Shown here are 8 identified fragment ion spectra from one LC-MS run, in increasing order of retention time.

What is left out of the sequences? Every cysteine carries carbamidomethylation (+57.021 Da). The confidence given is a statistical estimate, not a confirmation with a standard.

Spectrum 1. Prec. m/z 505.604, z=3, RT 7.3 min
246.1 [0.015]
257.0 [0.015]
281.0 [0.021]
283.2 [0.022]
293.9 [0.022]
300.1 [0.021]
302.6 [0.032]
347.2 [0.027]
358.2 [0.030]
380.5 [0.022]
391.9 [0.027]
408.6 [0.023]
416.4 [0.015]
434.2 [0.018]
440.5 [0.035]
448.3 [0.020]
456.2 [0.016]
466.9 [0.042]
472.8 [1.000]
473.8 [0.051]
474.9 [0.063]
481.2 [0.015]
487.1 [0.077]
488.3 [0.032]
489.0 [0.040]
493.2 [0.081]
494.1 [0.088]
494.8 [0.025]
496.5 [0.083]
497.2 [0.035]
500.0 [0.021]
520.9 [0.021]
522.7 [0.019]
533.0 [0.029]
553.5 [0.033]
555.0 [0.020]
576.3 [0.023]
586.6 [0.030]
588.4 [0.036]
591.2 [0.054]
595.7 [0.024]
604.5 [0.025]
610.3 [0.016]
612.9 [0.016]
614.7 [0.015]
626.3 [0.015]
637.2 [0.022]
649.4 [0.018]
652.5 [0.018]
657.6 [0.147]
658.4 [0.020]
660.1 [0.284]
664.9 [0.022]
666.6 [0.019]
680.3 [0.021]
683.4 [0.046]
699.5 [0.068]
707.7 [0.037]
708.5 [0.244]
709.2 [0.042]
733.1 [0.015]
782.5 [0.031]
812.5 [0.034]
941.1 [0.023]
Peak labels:
m/z 347.2: y3
m/z 553.5: y9^2+
m/z 660.1: y11^2+
m/z 708.5: y12^2+
m/z 472.8: y12^3+
m/z 782.5: b7
m/z 391.9: b7^2+
m/z 520.9: b9^2+
Interpretation: VPVNRTDEEKTAR
Assignment confidence: 0.99
Competing matches: nothing close
PTMs: none
Taxon: Trichococcus patagoniensis

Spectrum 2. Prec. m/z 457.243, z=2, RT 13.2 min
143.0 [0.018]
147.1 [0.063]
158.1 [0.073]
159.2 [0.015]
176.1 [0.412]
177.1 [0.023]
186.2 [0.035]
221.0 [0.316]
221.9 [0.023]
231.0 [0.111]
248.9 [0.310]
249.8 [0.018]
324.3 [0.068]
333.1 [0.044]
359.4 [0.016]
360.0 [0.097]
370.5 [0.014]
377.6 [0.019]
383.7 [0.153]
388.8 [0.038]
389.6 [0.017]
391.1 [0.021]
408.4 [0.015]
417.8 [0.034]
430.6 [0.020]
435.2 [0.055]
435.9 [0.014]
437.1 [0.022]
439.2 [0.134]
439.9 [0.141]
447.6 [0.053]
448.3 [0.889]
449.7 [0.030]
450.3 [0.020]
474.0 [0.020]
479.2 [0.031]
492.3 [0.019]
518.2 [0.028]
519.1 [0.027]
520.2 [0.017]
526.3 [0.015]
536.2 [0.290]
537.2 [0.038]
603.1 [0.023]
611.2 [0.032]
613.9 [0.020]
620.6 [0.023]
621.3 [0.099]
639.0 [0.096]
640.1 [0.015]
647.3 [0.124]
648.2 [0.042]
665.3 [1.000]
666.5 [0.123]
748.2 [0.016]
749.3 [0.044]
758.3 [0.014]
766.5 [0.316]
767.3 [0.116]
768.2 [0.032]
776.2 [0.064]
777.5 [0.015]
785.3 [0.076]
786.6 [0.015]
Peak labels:
m/z 147.1: y1
m/z 479.2: y4
m/z 536.2: y5
m/z 665.3: y6
m/z 766.5: y7
m/z 383.7: y7^2+
m/z 248.9: b2
m/z 435.2: b4
m/z 647.3: y6-H2O
m/z 231.0: b2-H2O
m/z 360.0: b3-H2O
m/z 621.3: b6-H2O
m/z 221.0: a2
m/z 611.2: a6
m/z 448.3: p-H2O^2+
m/z 537.2: y5 isotope
m/z 648.2: y6-H2O isotope
m/z 666.5: y6 isotope
Interpretation: FTEGGFKK
Assignment confidence: 0.99
Competing matches: nothing close
PTMs: none
Taxon: Trichococcus patagoniensis

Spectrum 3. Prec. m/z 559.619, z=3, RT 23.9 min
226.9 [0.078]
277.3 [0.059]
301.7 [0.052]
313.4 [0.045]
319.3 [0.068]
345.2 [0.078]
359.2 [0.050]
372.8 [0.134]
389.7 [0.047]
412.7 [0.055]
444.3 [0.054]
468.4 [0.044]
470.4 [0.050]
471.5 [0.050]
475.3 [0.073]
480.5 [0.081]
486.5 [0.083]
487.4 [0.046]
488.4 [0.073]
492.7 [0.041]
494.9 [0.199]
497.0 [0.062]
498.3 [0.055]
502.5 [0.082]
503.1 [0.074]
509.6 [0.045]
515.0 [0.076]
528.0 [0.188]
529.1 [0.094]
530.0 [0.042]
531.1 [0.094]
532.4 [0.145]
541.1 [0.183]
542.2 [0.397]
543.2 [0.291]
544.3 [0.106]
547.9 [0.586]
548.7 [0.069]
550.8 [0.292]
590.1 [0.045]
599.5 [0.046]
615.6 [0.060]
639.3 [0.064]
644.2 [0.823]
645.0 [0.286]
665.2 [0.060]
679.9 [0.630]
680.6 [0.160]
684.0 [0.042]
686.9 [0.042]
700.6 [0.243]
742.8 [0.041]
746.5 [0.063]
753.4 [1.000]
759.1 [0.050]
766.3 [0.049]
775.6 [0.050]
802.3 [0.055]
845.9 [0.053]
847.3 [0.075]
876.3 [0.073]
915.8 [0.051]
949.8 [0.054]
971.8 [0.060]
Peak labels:
m/z 486.5: y5
m/z 542.2: y11^2+
m/z 644.2: y13^2+
m/z 679.9: y14^2+
m/z 753.4: y15^2+
m/z 532.4: b11^2+
m/z 494.9: b10-H2O^2+
Interpretation: GNFAGM[Oxidation]EGLLGQGPKGK
Assignment confidence: 0.90
Competing matches: nothing close
PTMs: oxidation on M6
Taxon: Trichococcus patagoniensis

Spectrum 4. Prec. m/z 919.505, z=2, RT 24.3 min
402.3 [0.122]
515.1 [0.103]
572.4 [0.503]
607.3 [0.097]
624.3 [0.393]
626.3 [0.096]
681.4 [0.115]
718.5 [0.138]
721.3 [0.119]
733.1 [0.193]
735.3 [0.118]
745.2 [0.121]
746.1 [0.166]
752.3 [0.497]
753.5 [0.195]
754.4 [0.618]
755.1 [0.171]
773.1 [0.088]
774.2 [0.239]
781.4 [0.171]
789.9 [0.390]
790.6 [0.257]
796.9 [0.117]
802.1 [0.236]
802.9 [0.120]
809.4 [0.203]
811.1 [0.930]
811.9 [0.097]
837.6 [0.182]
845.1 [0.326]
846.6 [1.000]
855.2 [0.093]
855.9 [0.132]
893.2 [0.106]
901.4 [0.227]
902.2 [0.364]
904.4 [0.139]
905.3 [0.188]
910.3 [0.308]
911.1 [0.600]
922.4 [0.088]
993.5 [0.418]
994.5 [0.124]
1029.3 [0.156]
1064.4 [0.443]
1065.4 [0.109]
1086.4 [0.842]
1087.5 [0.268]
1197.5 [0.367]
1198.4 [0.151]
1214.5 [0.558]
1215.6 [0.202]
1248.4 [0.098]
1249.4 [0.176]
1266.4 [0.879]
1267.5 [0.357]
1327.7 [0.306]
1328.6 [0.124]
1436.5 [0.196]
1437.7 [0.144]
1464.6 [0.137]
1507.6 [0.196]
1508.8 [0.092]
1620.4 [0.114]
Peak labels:
m/z 402.3: y4
m/z 515.1: y5
m/z 572.4: y6
m/z 774.2: y8
m/z 845.1: y9
m/z 1029.3: y11
m/z 1086.4: y12
m/z 1214.5: y13
m/z 1327.7: y14
m/z 1464.6: y15
m/z 733.1: y15^2+
m/z 789.9: y16^2+
m/z 624.3: b5
m/z 752.3: b6
m/z 809.4: b7
m/z 922.4: b8
m/z 993.5: b9
m/z 1064.4: b10
m/z 1266.4: b12
m/z 1436.5: b14
m/z 1507.6: b15
m/z 754.4: b15^2+
m/z 811.1: b16^2+
m/z 846.6: b17^2+
m/z 607.3: b5-NH3
m/z 735.3: b6-NH3
m/z 904.4: b8-H2O
m/z 905.3: b8-NH3
m/z 1248.4: b12-H2O
m/z 1249.4: b12-NH3
m/z 910.3: p-H2O^2+
m/z 994.5: b9 isotope
m/z 1065.4: b10 isotope
m/z 1087.5: y12 isotope
m/z 1215.6: y13 isotope
m/z 1267.5: b12 isotope
m/z 1328.6: y14 isotope
m/z 1437.7: b14 isotope
m/z 1508.8: b15 isotope
Interpretation: MKNHLQGIAASDGIAIAK
Assignment confidence: 0.99
Competing matches: nothing close
PTMs: none
Taxon: Trichococcus patagoniensis

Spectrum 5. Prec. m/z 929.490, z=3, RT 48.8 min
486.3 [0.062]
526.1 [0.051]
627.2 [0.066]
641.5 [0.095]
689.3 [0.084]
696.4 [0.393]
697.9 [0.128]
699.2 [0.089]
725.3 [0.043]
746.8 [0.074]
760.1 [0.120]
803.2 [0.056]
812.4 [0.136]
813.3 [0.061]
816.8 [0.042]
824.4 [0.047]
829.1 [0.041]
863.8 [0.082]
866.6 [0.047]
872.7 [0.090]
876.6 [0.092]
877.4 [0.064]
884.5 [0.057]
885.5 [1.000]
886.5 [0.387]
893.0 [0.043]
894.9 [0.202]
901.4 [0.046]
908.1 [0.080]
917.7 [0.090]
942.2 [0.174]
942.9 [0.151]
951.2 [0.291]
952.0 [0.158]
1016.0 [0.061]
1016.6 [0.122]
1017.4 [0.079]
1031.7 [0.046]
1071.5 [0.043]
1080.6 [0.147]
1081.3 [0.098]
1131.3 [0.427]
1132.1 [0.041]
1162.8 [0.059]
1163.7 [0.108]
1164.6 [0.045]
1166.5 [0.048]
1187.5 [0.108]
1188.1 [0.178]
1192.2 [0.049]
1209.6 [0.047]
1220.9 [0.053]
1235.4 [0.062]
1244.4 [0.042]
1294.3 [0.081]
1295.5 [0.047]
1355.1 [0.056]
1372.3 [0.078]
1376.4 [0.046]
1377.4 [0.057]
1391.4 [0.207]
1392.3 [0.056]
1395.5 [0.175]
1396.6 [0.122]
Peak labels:
m/z 689.3: y7
m/z 885.5: y9
m/z 1016.6: y10
m/z 1163.7: y11
m/z 696.4: y13^2+
m/z 884.5: y16^2+
m/z 1080.6: y20^2+
m/z 1131.3: y21^2+
m/z 1188.1: y22^2+
m/z 1244.4: y23^2+
m/z 526.1: b5
m/z 627.2: b6
m/z 1166.5: b11
m/z 1395.5: b13
m/z 812.4: b15^2+
m/z 952.0: b17^2+
m/z 1220.9: b23^2+
m/z 942.9: b17-NH3^2+ or b17-H2O^2+
m/z 886.5: y9 isotope
m/z 1164.6: y11 isotope
m/z 1396.6: b13 isotope
Interpretation: LGEIITPHGTFQTPMFMPVGTLATVK
Assignment confidence: 0.99
Competing matches: nothing close
PTMs: none
Taxon: Trichococcus patagoniensis

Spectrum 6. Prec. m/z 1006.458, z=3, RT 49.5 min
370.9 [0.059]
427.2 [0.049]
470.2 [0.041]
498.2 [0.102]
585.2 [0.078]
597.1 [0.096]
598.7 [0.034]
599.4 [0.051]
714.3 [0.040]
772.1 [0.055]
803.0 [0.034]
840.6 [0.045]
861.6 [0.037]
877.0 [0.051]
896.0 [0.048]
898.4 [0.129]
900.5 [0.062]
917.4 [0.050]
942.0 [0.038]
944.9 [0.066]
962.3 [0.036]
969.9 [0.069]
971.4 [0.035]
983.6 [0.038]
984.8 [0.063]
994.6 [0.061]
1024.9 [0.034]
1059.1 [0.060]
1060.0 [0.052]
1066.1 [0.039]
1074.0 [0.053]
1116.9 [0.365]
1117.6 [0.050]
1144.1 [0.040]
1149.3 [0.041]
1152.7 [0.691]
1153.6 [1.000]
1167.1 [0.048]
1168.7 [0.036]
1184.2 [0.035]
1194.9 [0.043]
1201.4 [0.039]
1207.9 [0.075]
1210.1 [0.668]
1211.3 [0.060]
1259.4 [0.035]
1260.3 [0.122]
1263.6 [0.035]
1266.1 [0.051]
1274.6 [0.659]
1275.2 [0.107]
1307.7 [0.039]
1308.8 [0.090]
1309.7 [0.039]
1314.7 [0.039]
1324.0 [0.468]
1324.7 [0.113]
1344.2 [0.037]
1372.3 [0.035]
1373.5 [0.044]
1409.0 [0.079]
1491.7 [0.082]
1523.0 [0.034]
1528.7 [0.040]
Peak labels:
m/z 1116.9: y20^2+
m/z 1210.1: y22^2+
m/z 1274.6: y23^2+
m/z 1324.0: y24^2+
m/z 470.2: b5
m/z 599.4: b6
m/z 900.5: b9
Interpretation: SLGLVESVDDAEEMMGASIEHQPNEDSK
Assignment confidence: 0.90
Competing matches: nothing close
PTMs: none
Taxon: Trichococcus patagoniensis

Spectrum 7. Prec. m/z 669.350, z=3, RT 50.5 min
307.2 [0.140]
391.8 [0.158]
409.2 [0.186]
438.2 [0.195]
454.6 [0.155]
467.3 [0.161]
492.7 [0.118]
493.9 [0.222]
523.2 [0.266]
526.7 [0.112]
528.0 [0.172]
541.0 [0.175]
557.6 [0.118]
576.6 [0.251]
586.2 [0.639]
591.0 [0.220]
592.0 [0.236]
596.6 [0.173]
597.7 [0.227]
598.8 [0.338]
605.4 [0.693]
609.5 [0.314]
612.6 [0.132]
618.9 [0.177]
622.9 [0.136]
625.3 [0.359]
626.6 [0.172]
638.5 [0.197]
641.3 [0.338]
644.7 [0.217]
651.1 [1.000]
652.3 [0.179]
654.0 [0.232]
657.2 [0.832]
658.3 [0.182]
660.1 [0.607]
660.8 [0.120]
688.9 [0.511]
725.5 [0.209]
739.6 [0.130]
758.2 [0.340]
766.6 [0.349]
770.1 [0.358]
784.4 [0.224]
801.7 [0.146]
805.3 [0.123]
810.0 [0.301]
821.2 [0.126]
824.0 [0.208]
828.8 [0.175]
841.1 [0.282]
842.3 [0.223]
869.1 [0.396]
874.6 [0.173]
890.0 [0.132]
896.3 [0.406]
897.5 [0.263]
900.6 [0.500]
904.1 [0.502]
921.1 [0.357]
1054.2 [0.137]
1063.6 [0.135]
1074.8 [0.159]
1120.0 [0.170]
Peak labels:
m/z 307.2: y2
m/z 438.2: y3
m/z 638.5: y5
m/z 725.5: y6
m/z 660.8: y12^2+
m/z 896.3: y17^2+
m/z 492.7: b10^2+
m/z 641.3: b13^2+
Interpretation: DVTGTVNSLPLIASSIMCK
Assignment confidence: 0.90
Competing matches: nothing close
PTMs: only the fixed ones
Taxon: Trichococcus patagoniensis

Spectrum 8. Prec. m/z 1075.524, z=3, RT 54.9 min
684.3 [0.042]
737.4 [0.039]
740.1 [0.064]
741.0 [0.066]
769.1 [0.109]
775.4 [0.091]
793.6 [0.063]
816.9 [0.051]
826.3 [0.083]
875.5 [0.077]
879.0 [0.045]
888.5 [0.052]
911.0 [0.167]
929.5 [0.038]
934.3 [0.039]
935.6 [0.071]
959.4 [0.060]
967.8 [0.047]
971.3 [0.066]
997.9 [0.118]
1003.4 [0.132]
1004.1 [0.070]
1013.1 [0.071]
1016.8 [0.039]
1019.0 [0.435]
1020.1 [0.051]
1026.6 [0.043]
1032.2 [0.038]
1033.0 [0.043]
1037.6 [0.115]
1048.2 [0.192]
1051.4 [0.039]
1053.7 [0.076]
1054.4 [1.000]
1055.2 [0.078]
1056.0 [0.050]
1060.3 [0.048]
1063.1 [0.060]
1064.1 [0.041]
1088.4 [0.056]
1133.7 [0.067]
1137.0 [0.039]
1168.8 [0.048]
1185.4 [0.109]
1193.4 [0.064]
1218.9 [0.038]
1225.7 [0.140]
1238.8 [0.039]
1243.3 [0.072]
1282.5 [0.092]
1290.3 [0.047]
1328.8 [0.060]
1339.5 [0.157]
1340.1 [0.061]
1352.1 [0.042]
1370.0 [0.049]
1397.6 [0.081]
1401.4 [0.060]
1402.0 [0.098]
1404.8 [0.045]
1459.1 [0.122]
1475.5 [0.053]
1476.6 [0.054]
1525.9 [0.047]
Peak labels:
m/z 775.4: y6
m/z 888.5: y7
m/z 1404.8: y12
m/z 1185.4: y21^2+
m/z 1243.3: y22^2+
m/z 1402.0: y25^2+
m/z 1459.1: y26^2+
m/z 1019.0: y27^3+
m/z 769.1: b14^2+
m/z 826.3: b15^2+
m/z 875.5: b16^2+
m/z 911.0: b17^2+
m/z 1003.4: b19^2+
m/z 1133.7: b21^2+
m/z 1225.7: b23^2+
m/z 1282.5: b24^2+
m/z 1397.6: b26^2+
m/z 1525.9: b28^2+
m/z 1054.4: y19-NH3^2+
m/z 1339.5: b25^2+ or a12
Interpretation: IGHDM[Oxidation]GIDM[Oxidation]VHELGIVANAMEAIIDDKER
Assignment confidence: 0.99
Competing matches: nothing close
PTMs: oxidation on M5 and oxidation on M9
Taxon: Trichococcus patagoniensis

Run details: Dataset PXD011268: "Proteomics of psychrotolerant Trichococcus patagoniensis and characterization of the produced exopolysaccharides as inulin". The sample originates from Trichococcus patagoniensis. Sample conditions: strain: DSM 18806T; material: cells; treatment: growth at 30 °C; extract: French press lysate, in-gel tryptic digest; fraction: gel slice b. Digestion: trypsin. Mass spectrometer LTQ Orbitrap, fragmentation CID. Fragment m/z values are accurate only to about 0.5.